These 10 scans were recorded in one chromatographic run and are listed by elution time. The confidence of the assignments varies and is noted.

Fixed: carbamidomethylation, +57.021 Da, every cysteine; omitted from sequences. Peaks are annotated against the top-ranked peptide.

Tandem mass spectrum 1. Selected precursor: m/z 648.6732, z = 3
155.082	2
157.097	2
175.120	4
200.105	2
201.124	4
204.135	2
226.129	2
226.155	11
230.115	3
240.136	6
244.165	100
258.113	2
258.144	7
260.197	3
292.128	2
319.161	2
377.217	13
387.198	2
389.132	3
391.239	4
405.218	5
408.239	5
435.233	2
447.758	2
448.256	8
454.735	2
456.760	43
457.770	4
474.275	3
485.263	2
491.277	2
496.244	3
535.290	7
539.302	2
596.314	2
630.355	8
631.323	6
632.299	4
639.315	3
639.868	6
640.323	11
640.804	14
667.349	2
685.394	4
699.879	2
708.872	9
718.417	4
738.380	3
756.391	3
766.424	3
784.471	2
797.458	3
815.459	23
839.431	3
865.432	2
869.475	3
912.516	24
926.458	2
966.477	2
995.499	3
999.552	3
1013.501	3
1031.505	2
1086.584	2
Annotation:
260.197,y2 +LK
718.417,y6
815.459,y7 +P
408.239,y7++
912.516,y8 +P
456.760,y8++
999.552,y9 +S
1086.584,y10 +S
258.144,b2 +EK
756.391,b7
1031.505,b10 +TSS
797.458,y7-H2O
447.758,y8-H2O++
448.256,y8-NH3++
491.277,y9-H2O++
535.290,y10-NH3++
240.136,b2-H2O
596.314,b5-H2O
667.349,b6-H2O
738.380,b7-H2O
839.431,b8-H2O
926.458,b9-H2O
1013.501,b10-H2O
Candidates: {"EKEVQAATSSPPTTQQLK via the M+1 peak": "90%"}

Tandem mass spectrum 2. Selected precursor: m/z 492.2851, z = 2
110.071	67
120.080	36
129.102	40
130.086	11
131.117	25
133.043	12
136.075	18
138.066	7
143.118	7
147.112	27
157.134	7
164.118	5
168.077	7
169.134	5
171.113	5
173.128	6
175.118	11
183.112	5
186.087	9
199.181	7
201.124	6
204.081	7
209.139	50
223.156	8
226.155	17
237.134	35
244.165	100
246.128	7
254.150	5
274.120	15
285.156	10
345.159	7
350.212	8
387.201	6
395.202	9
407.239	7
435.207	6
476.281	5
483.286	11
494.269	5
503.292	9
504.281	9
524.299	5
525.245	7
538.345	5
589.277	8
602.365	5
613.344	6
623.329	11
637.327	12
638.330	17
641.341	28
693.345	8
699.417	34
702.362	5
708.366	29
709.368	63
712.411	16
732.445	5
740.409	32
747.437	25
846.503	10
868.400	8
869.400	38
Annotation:
147.112,y1 +K
244.165,y2 +P
747.437,y7
846.503,y8 +V
237.134,b2 +HV
407.239,b4 +GI
494.269,b5 +S
641.341,b6 +F
740.409,b7 +V
129.102,y1-H2O
130.086,y1-NH3
226.155,y2-H2O
623.329,b6-H2O
209.139,a2
613.344,a6
712.411,a7
483.286,p-H2O++
143.118,int. GI-CO
171.113,int. GI
173.128,int. IS-CO
183.112,int. IS-H2O
201.124,int. IS
110.071,immonium H
120.080,immonium F
Candidates: {"HVGISFVPK": "99%"}

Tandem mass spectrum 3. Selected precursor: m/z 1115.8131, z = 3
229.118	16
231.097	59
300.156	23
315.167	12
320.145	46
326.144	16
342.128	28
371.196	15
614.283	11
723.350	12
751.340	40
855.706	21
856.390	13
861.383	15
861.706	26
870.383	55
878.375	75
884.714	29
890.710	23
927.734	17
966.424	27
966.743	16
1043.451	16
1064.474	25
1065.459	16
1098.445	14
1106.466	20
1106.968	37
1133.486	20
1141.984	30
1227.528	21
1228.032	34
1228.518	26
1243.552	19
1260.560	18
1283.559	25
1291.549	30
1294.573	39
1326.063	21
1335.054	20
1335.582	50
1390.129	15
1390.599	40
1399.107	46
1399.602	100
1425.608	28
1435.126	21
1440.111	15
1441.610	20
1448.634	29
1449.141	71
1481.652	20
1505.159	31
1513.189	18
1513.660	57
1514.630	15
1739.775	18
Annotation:
320.145,y3 +TEA
1133.486,y11
300.156,b3 +AEV
371.196,b4 +A
614.283,b7 +AGD
751.340,b8 +H
1064.474,b11 +PTD
1294.573,b13 +TE
1425.608,b14 +M
1739.775,b17 +KGE
870.383,b17++
1106.466,b21++
1141.984,b22++ +A
1227.528,b24++ +GN
1291.549,b25++ +Q
1335.054,b26++ +S
1399.107,b27++ +Q
1448.634,b28++ +V
1514.630,y29-NH3++
861.383,b17-H2O++
1326.063,b26-H2O++
1390.599,b27-NH3++
1440.111,b28-NH3++
315.167,int. KGE
326.144,int. PNN
1106.968,b21++ iso1
1228.032,b24++ iso1
1399.602,b27++ iso1
1449.141,b28++ iso1
Candidates: {"AEVAAGDHPTDTEMKGEPNNM(+15.99)AGNQSQVETEA via the M+1 peak": "90%"}

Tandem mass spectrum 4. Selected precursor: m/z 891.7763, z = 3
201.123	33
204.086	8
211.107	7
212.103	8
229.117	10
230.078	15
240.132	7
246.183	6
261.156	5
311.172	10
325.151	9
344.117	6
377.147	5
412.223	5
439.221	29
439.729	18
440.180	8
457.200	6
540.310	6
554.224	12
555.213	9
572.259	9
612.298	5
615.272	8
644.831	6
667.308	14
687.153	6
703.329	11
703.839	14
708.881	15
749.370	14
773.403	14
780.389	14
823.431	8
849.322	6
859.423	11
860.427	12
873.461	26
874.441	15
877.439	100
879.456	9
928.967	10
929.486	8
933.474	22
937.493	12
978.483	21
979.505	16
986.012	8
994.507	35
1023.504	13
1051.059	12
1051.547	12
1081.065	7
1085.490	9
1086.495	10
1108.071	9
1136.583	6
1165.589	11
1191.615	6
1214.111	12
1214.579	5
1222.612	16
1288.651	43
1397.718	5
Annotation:
261.156,y2 +NK
612.298,y5 +SYT
780.389,y7 +PA
877.439,y8 +P
439.221,y8++
978.483,y9 +T
1191.615,y11 +NV
1288.651,y12 +P
644.831,y12++
708.881,y13++ +K
773.403,y14++ +E
873.461,y16++ +TV
937.493,y17++ +Q
994.507,y18++ +N
1051.059,y19++ +L
1108.071,y20++ +N
1165.589,y21++ +D
1222.612,y22++ +N
229.117,b2 +EV
859.423,y8-H2O
860.427,y8-NH3
928.967,y17-NH3++
986.012,y18-NH3++
1214.111,y22-NH3++
211.107,b2-H2O
325.151,b3-H2O
440.180,b4-H2O
554.224,b5-H2O
555.213,b5-NH3
667.308,b6-H2O
201.123,a2
212.103,int. PN
230.078,int. ND
311.172,int. PNV
Candidates: {"EVNDNLNQTVEKPNVTPPASYTNK via the M+1 peak": "99%"}

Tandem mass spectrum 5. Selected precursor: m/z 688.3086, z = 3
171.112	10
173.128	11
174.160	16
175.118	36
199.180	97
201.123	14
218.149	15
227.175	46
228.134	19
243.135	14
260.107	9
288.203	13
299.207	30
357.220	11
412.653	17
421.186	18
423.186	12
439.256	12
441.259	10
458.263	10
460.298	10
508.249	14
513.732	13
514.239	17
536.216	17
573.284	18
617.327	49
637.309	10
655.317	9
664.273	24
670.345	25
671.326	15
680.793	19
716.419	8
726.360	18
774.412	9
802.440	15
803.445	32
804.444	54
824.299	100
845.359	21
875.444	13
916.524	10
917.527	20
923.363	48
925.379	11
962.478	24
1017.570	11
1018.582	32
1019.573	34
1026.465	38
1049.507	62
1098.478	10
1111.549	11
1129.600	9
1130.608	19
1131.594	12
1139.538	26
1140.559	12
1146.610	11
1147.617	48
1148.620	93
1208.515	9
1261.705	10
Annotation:
175.118,y1 +R
421.186,y3 +MD
536.216,y4 +D
664.273,y5 +Q
824.299,y6 +C
412.653,y6++
923.363,y7 +V
1208.515,y10 +DGL
243.135,b2 +EL
508.249,b4 +HQ
655.317,b5 +F
726.360,b6 +A
1026.465,b9 +QDG
513.732,b9++
1139.538,b10 +L
637.309,b5-H2O
1111.549,a10
514.239,b9++ iso1
Candidates: {"ELHQFAQDGLVCQDMDR via the M+1 peak": "99%"}

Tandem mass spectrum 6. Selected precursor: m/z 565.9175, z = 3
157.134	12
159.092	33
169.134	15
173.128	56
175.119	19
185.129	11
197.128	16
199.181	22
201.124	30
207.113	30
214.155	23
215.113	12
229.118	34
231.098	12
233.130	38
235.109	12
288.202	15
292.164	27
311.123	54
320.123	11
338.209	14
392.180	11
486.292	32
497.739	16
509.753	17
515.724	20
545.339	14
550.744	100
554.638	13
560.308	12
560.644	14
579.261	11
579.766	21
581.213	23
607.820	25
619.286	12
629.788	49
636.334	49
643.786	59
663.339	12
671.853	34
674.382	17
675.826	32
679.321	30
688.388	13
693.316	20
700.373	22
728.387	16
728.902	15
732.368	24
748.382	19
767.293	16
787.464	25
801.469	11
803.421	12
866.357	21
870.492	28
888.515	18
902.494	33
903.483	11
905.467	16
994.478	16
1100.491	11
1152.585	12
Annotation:
311.123,y2 +YE
229.118,b2 +ID
392.180,b3 +Y
1100.491,b9
550.744,b9++
643.786,b10++ +W
693.316,b11++ +V
201.124,a2
581.213,int. PCAHD
767.293,int. PCAHDW
159.092,immonium W
Candidates: {"IDYKPCAHDWVYE": "55%", "another sequence or form": "45%"}

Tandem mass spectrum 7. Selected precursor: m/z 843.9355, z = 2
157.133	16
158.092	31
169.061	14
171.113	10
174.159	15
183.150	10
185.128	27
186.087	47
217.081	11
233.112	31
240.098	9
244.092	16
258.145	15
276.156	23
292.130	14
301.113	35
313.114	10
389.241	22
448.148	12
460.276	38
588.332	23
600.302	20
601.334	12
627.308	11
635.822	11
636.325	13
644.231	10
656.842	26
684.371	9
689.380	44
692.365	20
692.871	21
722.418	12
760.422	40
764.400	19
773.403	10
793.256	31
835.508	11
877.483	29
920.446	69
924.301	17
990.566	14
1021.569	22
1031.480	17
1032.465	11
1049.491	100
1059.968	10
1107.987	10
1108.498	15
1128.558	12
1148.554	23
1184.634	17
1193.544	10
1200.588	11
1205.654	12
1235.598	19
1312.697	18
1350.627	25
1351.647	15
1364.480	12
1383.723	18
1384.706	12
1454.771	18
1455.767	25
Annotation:
233.112,y2 +VD
185.128,b2 +LA
722.418,b7
835.508,b8 +L
1021.569,b10 +GE
1184.634,b11 +Y
1312.697,b12 +Q
656.842,b12++
1383.723,b13 +A
692.365,b13++
1454.771,b14 +A
157.133,a2
692.871,b13++ iso1
1455.767,b14 iso1
Candidates: {"LASTLVHLGEYQAAVD": "99%"}

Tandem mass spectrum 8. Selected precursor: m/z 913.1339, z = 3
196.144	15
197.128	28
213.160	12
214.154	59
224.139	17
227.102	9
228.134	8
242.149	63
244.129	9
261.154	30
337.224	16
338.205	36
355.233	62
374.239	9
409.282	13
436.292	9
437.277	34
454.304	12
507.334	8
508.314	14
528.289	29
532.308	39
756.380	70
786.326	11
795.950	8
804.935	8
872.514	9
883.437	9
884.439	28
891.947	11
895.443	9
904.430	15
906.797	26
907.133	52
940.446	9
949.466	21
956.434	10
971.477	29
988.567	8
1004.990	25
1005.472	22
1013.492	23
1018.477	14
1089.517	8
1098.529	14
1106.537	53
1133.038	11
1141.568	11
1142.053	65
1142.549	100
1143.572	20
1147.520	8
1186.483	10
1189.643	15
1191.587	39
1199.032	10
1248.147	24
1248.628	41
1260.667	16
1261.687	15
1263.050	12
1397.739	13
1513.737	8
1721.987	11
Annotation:
261.154,y2 +NK
374.239,y3 +L
532.308,y5 +SA
872.514,y8 +NLI
1189.643,y11 +TTD
1260.667,y12 +A
1397.739,y13 +H
891.947,y17++
949.466,y18++ +D
1013.492,y19++ +Q
1106.537,y20++ +W
1142.053,y21++ +A
1191.587,y22++ +V
242.149,b2 +QL
355.233,b3 +L
454.304,b4 +V
244.129,y2-NH3
883.437,y17-NH3++
1004.990,y19-NH3++
1133.038,y21-H2O++
224.139,b2-H2O
337.224,b3-H2O
338.205,b3-NH3
436.292,b4-H2O
437.277,b4-NH3
507.334,b5-H2O
508.314,b5-NH3
214.154,a2
906.797,p-H2O+++
907.133,p-NH3+++
213.160,int. LV
228.134,int. NL
1142.549,y21++ iso1
Candidates: {"QLLVAWQDQEGAHATTDNLISALNK via the M+1 peak": "99%"}

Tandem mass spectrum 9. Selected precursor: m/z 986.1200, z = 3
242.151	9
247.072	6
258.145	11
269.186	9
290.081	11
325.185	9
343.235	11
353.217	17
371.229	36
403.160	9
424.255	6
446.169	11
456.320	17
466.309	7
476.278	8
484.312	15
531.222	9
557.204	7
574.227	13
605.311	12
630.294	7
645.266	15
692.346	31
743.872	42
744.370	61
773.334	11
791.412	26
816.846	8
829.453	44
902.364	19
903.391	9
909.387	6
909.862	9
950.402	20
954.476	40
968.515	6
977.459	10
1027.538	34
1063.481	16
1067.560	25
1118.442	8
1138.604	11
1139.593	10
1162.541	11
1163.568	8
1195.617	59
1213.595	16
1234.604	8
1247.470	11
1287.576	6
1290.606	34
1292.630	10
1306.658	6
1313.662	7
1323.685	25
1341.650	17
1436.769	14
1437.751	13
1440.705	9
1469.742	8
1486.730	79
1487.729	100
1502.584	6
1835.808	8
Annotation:
476.278,y4
605.311,y5 +E
692.346,y6 +S
791.412,y7 +V
954.476,y8 +Y
1067.560,y9 +L
1138.604,y10 +A
1195.617,y11 +G
1323.685,y12 +Q
1436.769,y13 +L
247.072,b2 +MD
446.169,b4 +AQ
574.227,b5 +Q
645.266,b6 +A
773.334,b7 +Q
902.364,b8 +E
1118.442,b10 +SE
1247.470,b11 +E
1306.658,y12-NH3
557.204,b5-NH3
1502.584,b14-NH3
242.151,int. GAL
Candidates: {"MDAQQAQESEEGSQLQGALYVSEELSK via the M+1 peak": "99%"}

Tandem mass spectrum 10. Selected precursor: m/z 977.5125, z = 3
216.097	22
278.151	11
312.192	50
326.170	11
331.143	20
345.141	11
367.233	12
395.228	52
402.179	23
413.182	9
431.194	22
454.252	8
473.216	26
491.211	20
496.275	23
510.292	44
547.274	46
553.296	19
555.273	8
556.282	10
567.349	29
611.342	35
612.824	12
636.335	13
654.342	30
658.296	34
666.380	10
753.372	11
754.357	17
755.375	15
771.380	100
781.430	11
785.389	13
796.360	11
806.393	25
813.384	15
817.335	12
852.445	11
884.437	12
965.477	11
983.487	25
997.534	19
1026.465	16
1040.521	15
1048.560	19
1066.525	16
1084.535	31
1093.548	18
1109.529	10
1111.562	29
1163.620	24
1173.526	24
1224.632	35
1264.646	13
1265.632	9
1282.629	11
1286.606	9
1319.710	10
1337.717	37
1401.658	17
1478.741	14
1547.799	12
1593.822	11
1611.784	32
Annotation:
312.192,y3 +PVP
510.292,y5 +PT
611.342,y6 +T
781.430,y8 +AV
1163.620,y12
1593.822,y16
331.143,b3 +AMQ
402.179,b4 +A
473.216,b5 +A
658.296,b7 +GQ
771.380,b8 +I
1040.521,b11 +PAT
1111.562,b12 +A
1224.632,b13 +L
1337.717,b14 +L
395.228,y4-H2O
1048.560,y11-H2O
1478.741,y15-H2O
753.372,b8-H2O
754.357,b8-NH3
1093.548,b12-H2O
1319.710,b14-H2O
431.194,int. PTMT
553.296,int. PDGLAV
567.349,int. PATALL
Candidates: {"AMQAAGQIPATALLPTMTPDGLAVTPTPVP": "90%"}

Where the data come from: Organism of origin: Cricetulus griseus. Experimental condition: strain: CHO-K1 (monoclonal antibody producing); material: cells; medium: SFM-II; treatment: 37 °C (no shift). For digestion, trypsin was used. Mass spectrometer Orbitrap Eclipse, fragmentation HCD.